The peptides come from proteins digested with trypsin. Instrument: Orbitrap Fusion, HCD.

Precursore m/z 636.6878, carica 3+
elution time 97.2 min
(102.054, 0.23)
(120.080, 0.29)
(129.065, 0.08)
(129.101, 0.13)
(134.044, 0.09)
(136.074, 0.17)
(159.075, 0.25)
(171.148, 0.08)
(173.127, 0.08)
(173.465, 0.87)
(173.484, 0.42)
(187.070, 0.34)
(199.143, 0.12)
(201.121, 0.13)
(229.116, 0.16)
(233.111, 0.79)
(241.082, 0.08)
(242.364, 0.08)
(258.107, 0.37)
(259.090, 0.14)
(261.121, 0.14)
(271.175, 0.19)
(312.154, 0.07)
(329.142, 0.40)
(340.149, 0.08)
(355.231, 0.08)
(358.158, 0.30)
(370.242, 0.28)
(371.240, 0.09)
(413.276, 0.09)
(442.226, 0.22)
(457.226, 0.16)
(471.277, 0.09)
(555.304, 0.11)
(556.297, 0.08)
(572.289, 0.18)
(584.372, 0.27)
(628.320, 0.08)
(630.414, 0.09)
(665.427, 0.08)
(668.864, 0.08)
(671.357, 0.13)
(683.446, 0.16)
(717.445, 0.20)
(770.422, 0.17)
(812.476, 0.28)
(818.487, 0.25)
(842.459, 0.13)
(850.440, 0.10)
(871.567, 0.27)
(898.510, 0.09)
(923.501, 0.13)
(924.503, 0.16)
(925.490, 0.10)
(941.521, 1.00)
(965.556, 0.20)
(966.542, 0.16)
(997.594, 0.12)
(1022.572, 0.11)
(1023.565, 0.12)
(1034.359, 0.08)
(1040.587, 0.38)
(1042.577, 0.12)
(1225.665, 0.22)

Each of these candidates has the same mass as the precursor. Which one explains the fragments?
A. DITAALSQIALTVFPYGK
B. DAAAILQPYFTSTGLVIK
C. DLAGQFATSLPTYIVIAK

Option B, DAAAILQPYFTSTGLVIK. Matching the b and y ions to the spectrum gives 2 for A, 10 for B and 1 for C.

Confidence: almost certain, 99%
Explained peaks: 120.08 [imm(F)] | 129.10 [y1-H2O] | 136.07 [imm(Y)] | 159.08 [a2] | 187.07 [b2] | 258.11 [b3] | 329.14 [b4] | 355.23 [internal ILQ] | 442.23 [b5] | 555.30 [b6] | 556.30 [y10-NH3++] | 630.41 [y6] | 717.45 [y7] | 818.49 [y8] | 965.56 [y9] | 1225.67 [y11]